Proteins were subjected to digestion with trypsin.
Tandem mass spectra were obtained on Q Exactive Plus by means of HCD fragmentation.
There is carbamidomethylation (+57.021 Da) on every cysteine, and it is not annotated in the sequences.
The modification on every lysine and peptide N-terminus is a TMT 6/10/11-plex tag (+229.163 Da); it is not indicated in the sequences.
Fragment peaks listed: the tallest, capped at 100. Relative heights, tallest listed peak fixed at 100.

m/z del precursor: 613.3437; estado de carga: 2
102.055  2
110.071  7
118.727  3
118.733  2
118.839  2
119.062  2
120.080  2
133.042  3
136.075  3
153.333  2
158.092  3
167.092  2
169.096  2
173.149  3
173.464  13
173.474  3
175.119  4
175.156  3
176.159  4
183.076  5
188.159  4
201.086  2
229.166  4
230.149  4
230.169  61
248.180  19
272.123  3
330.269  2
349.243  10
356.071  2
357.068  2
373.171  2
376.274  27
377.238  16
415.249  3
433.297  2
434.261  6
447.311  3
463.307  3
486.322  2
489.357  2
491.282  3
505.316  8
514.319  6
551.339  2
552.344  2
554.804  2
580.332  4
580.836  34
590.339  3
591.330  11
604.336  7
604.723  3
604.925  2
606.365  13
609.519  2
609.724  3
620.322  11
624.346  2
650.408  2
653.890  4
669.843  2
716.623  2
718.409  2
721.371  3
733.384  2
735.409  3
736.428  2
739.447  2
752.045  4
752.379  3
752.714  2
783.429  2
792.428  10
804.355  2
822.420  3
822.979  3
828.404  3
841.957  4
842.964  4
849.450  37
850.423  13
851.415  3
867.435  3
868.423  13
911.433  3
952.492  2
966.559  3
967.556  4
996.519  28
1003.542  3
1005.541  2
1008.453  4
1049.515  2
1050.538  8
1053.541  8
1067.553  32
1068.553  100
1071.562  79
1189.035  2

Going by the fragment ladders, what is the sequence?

With a charge of 2+, the precursor at m/z 613.3437 amounts to 1224.673 Da as a neutral molecule.

Stepping through the y ions from the C-terminus, beginning from water plus a proton (19.018):
y1 376.274: +357.256 = K(+229.16)
y2 505.316: +129.042 = E
y3 606.365: +101.049 = T
y4 735.409: +129.044 = E
y5 792.428: +57.019 = G
y6 849.450: +57.022 = G
Interval from the last y ion to the full peptide (MH+): 376.23 = F with the terminal +229.16

b series, N-terminal residue first, counted from a proton (1.007):
b1 377.238: +376.231 = F with the terminal +229.16
b2 434.261: +57.023 = G
b3 491.282: +57.021 = G
b4 620.322: +129.040 = E
b5 721.371: +101.049 = T
Remainder from the last b ion to MH+ minus water: 486.30 = maybe E + K(+229.16); order not shown

Result: FGGETEK, 1224.676 Da (calculated).

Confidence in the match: 99%
Fragment ions: intact tag (230.169) | y6 (849.450) | y1 (376.274) | b1 (377.238) | y3 (606.365) | b4 (620.322) | y5 (792.428) | a1 (349.243) | y2 (505.316) | precursor-H2O++ (604.336) | b2 (434.261) | y4 (735.409) | b5 (721.371) | b3 (491.282) | imm(F) (120.080) | imm(E) (102.055)